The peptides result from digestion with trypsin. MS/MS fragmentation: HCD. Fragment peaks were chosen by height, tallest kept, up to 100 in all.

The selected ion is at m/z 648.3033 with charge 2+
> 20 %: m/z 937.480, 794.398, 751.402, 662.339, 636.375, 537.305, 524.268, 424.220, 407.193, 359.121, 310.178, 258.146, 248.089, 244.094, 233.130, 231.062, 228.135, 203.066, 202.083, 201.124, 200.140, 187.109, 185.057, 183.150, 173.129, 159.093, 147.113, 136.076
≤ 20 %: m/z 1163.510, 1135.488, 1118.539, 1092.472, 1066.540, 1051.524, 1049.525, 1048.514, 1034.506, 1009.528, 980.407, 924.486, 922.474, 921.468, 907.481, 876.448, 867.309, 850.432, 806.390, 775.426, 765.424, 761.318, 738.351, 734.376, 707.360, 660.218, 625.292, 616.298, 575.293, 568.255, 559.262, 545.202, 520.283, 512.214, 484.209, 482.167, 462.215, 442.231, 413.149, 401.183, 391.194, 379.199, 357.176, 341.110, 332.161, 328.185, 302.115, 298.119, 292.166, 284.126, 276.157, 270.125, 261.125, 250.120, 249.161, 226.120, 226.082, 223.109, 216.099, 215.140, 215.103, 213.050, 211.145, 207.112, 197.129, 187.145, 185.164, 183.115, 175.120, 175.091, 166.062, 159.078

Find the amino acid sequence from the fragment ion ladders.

The neutral mass calculated from the precursor m/z 648.3033 and charge 2+ is 1294.592 Da.

y series (read from the C-terminus; start 19.018, water plus a proton):
y1 147.113: +128.095 = K
y2 310.178: +163.065 = Y
y3 424.220: +114.042 = N
y4 537.305: +113.085 = L/I
y5 636.375: +99.070 = V
y6 751.402: +115.027 = D
y7 937.480: +186.078 = W
Last y ion to MH+: 358.12 = a stretch of undetermined residues

b ladder, starting at 1.007 for a proton, read from the N-terminus:
b2 231.062: +230.055 = possibly D + D
b3 359.121: +128.059 = Q
b4 545.202: +186.081 = W

These singly charged ions give only part of the sequence: <gap 230.055>QWDVLNYK. L = Leu or Ile.

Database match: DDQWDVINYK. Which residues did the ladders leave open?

The gap of 230.055 is DD, calculated 230.054.
Calculated mass 1294.583 Da; observed 1294.592 Da.

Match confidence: 99%
What each peak is:
Imm-Y: 136.076
y1+: 147.113
Imm-W: 159.093
int(DV-CO): 187.109
int(IN-CO): 200.140
a2+: 203.066
b2-H2O+: 213.050
int(DV): 215.103
int(DQ-CO): 216.099
int(IN): 228.135
b2+: 231.062
int(DQ): 244.094
y2-H2O+: 292.166
int(WD): 302.115
y2+: 310.178
b3-H2O+: 341.110
b3+: 359.121
int(WDV): 401.183
y3-NH3+: 407.193
y3+: 424.220
int(DVIN): 442.231
y4-NH3+: 520.283
y8-H2O++: 524.268
y4+: 537.305
b4+: 545.202
y5+: 636.375
y6-NH3+: 734.376
y6+: 751.402
y7+: 937.480
y8-NH3+: 1048.514
y8-NH3+ M+1: 1049.525